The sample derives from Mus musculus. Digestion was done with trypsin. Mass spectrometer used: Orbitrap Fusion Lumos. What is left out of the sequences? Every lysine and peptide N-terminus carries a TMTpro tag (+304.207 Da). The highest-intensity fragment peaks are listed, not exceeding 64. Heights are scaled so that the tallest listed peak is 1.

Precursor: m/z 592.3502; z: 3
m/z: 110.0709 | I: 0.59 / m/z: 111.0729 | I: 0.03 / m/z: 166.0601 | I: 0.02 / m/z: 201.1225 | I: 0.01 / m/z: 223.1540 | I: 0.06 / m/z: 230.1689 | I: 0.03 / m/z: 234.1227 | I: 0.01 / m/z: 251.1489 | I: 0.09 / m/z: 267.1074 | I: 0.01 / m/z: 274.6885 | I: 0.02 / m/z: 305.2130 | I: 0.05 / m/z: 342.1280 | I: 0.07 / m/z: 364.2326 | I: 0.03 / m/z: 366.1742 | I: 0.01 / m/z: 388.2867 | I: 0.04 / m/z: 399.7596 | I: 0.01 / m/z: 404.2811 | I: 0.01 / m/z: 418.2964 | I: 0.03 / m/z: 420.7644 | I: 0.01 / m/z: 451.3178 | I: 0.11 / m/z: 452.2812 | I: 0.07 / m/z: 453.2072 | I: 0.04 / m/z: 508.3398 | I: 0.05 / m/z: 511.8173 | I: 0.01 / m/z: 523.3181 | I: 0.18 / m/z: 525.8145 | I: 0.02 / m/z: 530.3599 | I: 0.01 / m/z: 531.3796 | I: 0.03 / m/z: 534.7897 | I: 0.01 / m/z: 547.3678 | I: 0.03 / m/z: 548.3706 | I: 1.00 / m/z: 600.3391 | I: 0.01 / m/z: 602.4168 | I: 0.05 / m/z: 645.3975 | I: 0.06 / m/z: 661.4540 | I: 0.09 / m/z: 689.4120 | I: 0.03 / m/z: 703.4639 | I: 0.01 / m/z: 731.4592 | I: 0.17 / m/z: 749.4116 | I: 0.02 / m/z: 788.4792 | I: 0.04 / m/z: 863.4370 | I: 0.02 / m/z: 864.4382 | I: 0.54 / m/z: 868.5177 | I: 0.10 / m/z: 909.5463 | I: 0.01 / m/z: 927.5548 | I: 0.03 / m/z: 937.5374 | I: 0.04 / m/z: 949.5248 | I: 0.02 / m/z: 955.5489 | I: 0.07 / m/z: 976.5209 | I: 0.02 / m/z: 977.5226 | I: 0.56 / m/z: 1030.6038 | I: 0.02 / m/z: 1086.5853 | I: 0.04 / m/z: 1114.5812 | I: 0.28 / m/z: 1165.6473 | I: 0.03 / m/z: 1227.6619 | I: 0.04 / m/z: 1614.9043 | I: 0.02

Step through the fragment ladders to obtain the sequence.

At charge 3+, a precursor m/z of 592.3502 gives a neutral mass of 1774.029 Da.

y-ion ladder, read starting at the C-terminus, from H2O plus a proton (19.018):
y1 451.3178: +432.3000 = K(+304.21)
y2 548.3706: +97.0528 = P
y3 661.4540: +113.0834 = L/I
The last y ion falls 1113.58 short of MH+, which corresponds to a stretch that the mass alone does not identify

Series: b; read from: N-terminus; start: a proton (1.007):
b1 452.2812: +451.2739 = F with the terminal +304.21
b2 523.3181: +71.0369 = A
b4 749.4116: +226.0935 = a gap that fits E + P (order open)
b5 864.4382: +115.0266 = D
b6 977.5226: +113.0844 = L/I
b7 1114.5812: +137.0586 = H
b8 1227.6619: +113.0807 = L/I
From the final b ion to the whole peptide (MH+ minus water): 529.36 = a gap that fits K(+304.21) + P (order open)

Together the steps give FA[gap 226.0935]DLHLPK, with each open stretch written as its mass. L stands for leucine or isoleucine, which have the same mass.

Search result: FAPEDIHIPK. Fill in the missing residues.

PE weighs 226.095, for the gap of 226.0935.
Peptide mass: 1774.027 Da (calculated).

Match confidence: 99%
Assignments:
| m/z | ion |
|---|---|
| 110.0709 | imm. H |
| 111.0729 | imm. H isotope |
| 223.1540 | int. IH-CO |
| 251.1489 | int. IH |
| 274.6885 | y2^2+ |
| 305.2130 | intact tag |
| 342.1280 | int. PED |
| 364.2326 | int. IHI |
| 366.1742 | int. DIH |
| 399.7596 | y4^2+ |
| 451.3178 | y1 |
| 452.2812 | b1 |
| 523.3181 | b2 |
| 530.3599 | y2-H2O |
| 548.3706 | y2 |
| 661.4540 | y3 |
| 749.4116 | b4 |
| 864.4382 | b5 |
| 949.5248 | a6 |
| 977.5226 | b6 |
| 1086.5853 | a7 |
| 1114.5812 | b7 |
| 1227.6619 | b8 |